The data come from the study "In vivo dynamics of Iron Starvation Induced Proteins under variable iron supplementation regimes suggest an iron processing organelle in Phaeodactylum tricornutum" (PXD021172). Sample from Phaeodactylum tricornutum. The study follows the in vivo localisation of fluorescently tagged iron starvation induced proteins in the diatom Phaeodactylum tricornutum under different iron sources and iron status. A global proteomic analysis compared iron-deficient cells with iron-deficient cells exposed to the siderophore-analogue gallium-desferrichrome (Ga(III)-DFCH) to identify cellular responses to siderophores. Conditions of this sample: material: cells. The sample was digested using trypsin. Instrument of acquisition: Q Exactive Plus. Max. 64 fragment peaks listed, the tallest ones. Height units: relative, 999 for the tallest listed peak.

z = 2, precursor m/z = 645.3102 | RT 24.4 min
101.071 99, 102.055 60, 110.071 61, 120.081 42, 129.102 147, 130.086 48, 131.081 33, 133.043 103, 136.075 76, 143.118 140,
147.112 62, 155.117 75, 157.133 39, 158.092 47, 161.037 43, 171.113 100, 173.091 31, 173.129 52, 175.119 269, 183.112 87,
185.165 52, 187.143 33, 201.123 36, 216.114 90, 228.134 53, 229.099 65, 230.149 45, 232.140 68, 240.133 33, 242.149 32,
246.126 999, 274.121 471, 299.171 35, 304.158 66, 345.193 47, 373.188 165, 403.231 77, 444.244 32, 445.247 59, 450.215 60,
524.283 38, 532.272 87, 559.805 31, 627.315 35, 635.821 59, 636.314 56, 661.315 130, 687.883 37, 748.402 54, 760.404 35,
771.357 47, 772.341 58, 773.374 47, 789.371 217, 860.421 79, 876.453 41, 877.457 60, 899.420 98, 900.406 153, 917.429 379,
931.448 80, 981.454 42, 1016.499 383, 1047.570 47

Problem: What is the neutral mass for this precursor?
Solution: First m/z − 1.00728, then × 2: 1288.606 Da.

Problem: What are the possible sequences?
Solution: C[Carbamidomethyl]LVQQEEVER - high

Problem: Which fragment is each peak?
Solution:
m/z 175.119: y1
m/z 304.158: y2
m/z 403.231: y3
m/z 532.272: y4
m/z 661.315: y5
m/z 789.371: y6
m/z 917.429: y7
m/z 1016.499: y8
m/z 274.121: b2
m/z 373.188: b3
m/z 158.092: y1-NH3
m/z 771.357: y6-H2O
m/z 772.341: y6-NH3
m/z 899.420: y7-H2O
m/z 900.406: y7-NH3
m/z 450.215: y7-H2O(2+)
m/z 133.043: a1
m/z 246.126: a2
m/z 345.193: a3
m/z 228.134: internal-VQ
m/z 101.071: Q immonium
m/z 102.055: E immonium

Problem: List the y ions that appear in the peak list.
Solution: y1, y2, y3, y4, y5, y6, y7 and y8.

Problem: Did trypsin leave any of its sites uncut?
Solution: None present.